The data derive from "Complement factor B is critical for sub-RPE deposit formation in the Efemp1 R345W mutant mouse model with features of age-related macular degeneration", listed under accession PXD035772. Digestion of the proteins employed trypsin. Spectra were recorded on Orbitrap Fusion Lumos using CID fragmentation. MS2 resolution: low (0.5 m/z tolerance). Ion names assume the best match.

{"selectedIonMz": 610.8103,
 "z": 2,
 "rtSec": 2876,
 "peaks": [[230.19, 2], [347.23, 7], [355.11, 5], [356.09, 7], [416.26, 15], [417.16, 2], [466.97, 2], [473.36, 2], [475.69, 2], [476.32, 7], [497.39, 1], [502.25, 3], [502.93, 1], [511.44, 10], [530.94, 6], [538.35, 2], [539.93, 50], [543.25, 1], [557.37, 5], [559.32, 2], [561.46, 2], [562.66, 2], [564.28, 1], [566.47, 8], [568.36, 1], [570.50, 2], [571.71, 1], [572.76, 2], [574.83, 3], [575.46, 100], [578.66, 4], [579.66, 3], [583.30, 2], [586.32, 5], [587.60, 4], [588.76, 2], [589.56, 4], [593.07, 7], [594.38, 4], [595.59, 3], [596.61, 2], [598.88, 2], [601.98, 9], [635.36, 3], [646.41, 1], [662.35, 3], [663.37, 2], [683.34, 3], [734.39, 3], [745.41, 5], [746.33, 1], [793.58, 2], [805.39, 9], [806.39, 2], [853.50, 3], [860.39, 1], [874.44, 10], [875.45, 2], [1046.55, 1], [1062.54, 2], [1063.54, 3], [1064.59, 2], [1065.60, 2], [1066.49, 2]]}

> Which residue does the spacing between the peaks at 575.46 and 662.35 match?
gap=86.89; residue=serine (S); residue mass=87.03

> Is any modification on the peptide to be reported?
Yes, it carries a TMT 6/10/11-plex tag on the N-terminus.

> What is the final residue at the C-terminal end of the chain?
Arginine (R)

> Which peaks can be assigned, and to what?
347.23: y(3)
745.41: y(7)
476.32: b(2)
575.46: b(3)
662.35: b(4)
874.44: b(6)
1046.55: b(8)
557.37: b(3)-H2O
601.98: precursor-H2O^2
663.37: b(4) 13C
746.33: y(7) 13C
875.45: b(6) 13C

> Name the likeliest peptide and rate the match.
(+229.16)-MDVSPDATR
Confidence: 98%

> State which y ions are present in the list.
y3 and y7.

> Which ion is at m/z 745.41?
Ion y(7) is the peak at m/z 745.41: the last 7 residues (VSPDATR), charge 1+.

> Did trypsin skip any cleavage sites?
No.